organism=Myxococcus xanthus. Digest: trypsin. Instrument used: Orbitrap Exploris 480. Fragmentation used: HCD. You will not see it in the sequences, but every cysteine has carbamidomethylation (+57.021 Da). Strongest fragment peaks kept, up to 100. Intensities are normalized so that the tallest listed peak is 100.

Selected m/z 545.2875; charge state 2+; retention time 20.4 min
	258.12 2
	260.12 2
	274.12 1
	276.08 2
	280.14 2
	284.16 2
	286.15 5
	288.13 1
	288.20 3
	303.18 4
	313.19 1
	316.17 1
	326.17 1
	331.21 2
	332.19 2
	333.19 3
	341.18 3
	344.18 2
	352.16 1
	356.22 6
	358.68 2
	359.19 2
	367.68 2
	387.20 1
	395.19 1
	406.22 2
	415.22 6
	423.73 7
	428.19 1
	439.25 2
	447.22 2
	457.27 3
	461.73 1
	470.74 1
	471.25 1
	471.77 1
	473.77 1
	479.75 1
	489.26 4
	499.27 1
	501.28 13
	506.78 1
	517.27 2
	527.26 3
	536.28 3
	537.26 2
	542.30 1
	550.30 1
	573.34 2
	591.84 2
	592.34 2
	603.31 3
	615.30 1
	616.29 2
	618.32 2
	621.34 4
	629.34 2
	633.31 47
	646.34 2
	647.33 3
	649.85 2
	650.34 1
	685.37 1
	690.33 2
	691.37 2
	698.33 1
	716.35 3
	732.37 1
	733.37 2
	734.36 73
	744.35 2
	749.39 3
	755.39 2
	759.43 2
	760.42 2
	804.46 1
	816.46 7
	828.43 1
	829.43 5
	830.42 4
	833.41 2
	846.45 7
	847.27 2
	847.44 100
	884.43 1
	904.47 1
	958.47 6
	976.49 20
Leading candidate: LELTSGWQR - 99%
Error: -0.9 ppm
Intensity explained: 68%
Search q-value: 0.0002
Observed mass: 1088.560 Da
Marked peaks:
m/z 847.44: y7
m/z 734.36: y6
m/z 633.31: y5
m/z 976.49: y8
m/z 356.22: b3
m/z 958.47: y8-H2O
m/z 415.22: y7-H2O++
m/z 829.43: y7-H2O
m/z 286.15: y2-NH3
m/z 489.26: y3
m/z 303.18: y2
m/z 830.42: y7-NH3
m/z 457.27: b4
m/z 716.35: y6-H2O
m/z 536.28: precursor-H2O++
m/z 367.68: y6++
m/z 439.25: b4-H2O
m/z 359.19: LTSG internal
m/z 344.18: ELT internal
m/z 358.68: y6-H2O++
m/z 326.17: ELT-H2O internal
m/z 615.30: y5-H2O
m/z 479.75: y8-H2O++